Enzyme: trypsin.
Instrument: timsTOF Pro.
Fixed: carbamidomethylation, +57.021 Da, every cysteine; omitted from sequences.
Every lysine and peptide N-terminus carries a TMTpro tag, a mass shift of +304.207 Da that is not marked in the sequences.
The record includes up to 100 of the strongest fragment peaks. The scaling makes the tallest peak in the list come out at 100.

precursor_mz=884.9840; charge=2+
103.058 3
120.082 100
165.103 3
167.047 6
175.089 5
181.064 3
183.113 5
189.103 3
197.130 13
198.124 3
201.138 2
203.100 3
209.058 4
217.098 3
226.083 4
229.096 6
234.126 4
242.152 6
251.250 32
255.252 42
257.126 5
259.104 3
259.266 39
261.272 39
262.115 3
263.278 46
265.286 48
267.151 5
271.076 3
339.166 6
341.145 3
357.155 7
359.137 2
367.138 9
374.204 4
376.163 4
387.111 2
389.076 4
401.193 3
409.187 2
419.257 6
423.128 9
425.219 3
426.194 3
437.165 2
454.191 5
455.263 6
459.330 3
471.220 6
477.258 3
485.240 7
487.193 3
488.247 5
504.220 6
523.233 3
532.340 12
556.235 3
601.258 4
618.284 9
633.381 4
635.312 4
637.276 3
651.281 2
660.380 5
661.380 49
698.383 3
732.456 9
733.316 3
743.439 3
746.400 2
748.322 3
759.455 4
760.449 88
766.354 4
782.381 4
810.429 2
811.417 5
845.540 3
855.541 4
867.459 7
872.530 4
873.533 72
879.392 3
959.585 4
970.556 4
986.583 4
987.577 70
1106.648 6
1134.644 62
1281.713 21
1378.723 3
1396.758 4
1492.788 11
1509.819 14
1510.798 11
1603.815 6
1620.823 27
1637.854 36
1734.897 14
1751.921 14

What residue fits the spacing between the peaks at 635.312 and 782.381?
The spacing of 147.069 matches phenylalanine (F), whose residue mass is 147.068.

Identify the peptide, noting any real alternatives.
NLEVLNFFNNQI (confidence 99%)

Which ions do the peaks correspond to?
120.082	imm. F
374.204	y3
376.163	int(FNN)
409.187	int(NFF)
419.257	b1
471.220	y4-NH3
488.247	y4
504.220	int(FNNQ)
532.340	b2
618.284	y5-NH3
633.381	a3
635.312	y5
661.380	b3
732.456	a4
760.449	b4
782.381	y6
845.540	a5
873.533	b5
879.392	y7-NH3
959.585	a6
970.556	b6-NH3
987.577	b6
1106.648	a7
1134.644	b7
1281.713	b8
1378.723	b9-NH3
1620.823	b11-NH3
1637.854	b11

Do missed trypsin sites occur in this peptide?
Zero missed sites.

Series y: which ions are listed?
y3, y4, y5 and y6.